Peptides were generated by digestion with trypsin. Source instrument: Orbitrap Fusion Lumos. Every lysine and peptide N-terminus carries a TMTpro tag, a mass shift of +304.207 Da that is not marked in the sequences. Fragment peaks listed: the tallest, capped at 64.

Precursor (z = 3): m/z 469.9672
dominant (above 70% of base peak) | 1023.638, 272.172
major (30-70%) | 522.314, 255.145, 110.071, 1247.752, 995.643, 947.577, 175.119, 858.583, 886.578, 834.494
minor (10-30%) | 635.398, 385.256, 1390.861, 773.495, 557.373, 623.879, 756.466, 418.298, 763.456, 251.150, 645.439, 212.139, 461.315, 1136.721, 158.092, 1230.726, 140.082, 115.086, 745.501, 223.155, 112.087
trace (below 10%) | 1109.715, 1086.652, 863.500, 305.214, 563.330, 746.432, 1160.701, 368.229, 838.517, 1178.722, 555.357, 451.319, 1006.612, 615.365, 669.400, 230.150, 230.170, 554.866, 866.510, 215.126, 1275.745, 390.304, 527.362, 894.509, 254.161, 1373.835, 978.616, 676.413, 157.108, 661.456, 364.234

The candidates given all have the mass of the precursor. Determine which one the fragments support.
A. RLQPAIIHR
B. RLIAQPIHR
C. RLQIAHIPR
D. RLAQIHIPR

Option D. b and y ion matches: 4 for A, 6 for B, 10 for C and 14 for D.

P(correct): 99%
Explained peaks: {"110.071": "imm(H)", "112.087": "imm(R-17)", "157.108": "y(1)-18", "158.092": "y(1)-17", "175.119": "y(1)", "223.155": "int(IH-28)", "251.150": "int(IH)", "254.161": "y(2)-18", "255.145": "y(2)-17", "272.172": "y(2)", "305.214": "whole tag", "364.234": "int(IHI)", "368.229": "y(3)-17", "385.256": "y(3)", "461.315": "b(1)", "522.314": "y(4)", "557.373": "b(2)-17", "635.398": "y(5)", "645.439": "b(3)", "745.501": "a(4)", "746.432": "y(6)-17", "756.466": "b(4)-17", "763.456": "y(6)", "773.495": "b(4)", "834.494": "y(7)", "858.583": "a(5)", "886.578": "b(5)", "947.577": "y(8)", "995.643": "a(6)", "1006.612": "b(6)-17", "1023.638": "b(6)", "1136.721": "b(7)"}